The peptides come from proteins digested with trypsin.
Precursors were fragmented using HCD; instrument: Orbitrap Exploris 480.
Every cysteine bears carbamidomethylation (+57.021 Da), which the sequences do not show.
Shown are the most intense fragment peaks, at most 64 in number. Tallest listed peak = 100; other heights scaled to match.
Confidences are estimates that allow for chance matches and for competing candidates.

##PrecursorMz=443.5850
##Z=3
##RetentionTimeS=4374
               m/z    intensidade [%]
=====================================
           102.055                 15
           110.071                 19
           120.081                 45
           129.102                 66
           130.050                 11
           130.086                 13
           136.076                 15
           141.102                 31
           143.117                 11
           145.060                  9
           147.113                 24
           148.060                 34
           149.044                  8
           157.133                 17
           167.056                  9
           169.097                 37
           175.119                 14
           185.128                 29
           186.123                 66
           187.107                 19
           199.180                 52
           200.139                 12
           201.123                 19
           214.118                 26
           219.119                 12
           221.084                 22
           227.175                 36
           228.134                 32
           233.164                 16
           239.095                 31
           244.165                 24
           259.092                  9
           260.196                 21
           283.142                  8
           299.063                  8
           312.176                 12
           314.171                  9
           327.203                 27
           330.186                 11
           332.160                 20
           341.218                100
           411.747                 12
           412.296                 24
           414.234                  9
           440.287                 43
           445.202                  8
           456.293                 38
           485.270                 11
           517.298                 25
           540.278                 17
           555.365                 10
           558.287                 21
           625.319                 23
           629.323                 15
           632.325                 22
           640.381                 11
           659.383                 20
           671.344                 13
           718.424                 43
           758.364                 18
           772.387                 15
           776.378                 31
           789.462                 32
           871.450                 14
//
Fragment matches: 148.060 y1 | 517.298 y5 | 632.325 y6 | 776.378 y8 | 227.175 b2 | 341.218 b3 | 440.287 b4 | 130.050 y1-H2O | 314.171 y3-H2O | 758.364 y8-H2O | 871.450 y9-H2O | 199.180 a2 | 327.203 int. INV | 414.234 int. DGKL | 102.055 immonium E
Candidate sequences:
1. IINVLGSDGKLAE (prob. 99%)
Formula: C58H101N15O20; Explained intensity: 30%; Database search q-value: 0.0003; Order not shown by the fragments: G6-S7, G9-A12